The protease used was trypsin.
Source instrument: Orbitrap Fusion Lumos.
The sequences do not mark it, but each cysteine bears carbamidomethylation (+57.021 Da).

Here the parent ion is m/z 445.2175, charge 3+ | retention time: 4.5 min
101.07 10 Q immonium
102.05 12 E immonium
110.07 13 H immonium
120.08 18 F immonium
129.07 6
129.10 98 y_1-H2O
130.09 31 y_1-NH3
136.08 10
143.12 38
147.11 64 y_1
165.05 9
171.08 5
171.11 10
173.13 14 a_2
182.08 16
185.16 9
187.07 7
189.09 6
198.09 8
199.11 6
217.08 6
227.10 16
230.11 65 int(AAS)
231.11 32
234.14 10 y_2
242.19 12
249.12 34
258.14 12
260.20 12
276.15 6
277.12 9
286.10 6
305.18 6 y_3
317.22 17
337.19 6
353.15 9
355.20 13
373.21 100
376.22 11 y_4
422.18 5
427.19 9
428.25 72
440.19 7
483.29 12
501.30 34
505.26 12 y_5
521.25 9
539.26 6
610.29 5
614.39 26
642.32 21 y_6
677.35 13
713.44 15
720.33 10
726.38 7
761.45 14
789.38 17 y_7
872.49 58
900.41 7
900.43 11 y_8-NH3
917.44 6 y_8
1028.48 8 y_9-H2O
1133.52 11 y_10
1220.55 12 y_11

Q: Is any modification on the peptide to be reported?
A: Nope.

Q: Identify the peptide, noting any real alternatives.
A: LSSEQFHEAASK (confidence 0.99)